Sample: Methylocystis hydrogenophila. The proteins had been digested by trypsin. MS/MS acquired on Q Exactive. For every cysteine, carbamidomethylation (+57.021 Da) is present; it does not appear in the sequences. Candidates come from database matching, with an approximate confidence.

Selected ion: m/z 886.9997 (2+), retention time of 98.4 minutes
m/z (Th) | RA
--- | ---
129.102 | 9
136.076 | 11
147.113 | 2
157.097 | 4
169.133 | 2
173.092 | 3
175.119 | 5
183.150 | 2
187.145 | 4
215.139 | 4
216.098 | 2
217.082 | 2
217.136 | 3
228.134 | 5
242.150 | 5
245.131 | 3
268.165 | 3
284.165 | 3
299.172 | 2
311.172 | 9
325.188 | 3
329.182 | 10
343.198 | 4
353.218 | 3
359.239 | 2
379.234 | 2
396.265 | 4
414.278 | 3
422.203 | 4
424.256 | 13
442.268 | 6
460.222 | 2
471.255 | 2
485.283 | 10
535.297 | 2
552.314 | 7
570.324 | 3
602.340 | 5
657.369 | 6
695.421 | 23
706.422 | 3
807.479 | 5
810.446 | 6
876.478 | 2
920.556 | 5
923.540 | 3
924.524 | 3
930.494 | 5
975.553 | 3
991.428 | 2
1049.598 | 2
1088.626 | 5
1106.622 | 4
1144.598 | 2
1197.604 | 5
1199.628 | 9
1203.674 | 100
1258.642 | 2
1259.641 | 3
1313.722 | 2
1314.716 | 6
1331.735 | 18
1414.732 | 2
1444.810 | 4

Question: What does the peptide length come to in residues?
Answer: Number of residues: 17.

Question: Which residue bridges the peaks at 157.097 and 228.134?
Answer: Here the gap is 71.037, a match for alanine (A) with its residue mass of 71.037.

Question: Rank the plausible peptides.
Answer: GVATLQPGEITFTVLAR - 0.99

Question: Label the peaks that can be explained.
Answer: 129.102 a_2 | 157.097 b_2 | 173.092 internal-AT | 175.119 y_1 | 187.145 internal-TL-CO | 215.139 internal-TL | 228.134 b_3 | 242.150 internal-LQ | 311.172 b_4-H2O | 325.188 internal-TLQ-H2O | 329.182 b_4 | 343.198 internal-TLQ | 359.239 y_3 | 424.256 b_5-H2O | 442.268 b_5 | 552.314 b_6-H2O | 570.324 b_6 | 602.340 y_11++ | 657.369 y_12-H2O++ | 706.422 y_6 | 807.479 y_7 | 920.556 y_8 | 1049.598 y_9 | 1106.622 y_10 | 1197.604 b_12-NH3 | 1203.674 y_11 | 1313.722 y_12-H2O | 1314.716 y_12-NH3 | 1331.735 y_12 | 1444.810 y_13

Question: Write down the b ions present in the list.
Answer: b2, b3, b4, b5 and b6.

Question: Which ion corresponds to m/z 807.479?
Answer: That peak, m/z 807.479, is y_7: the last 7 residues (TFTVLAR), charge 1+.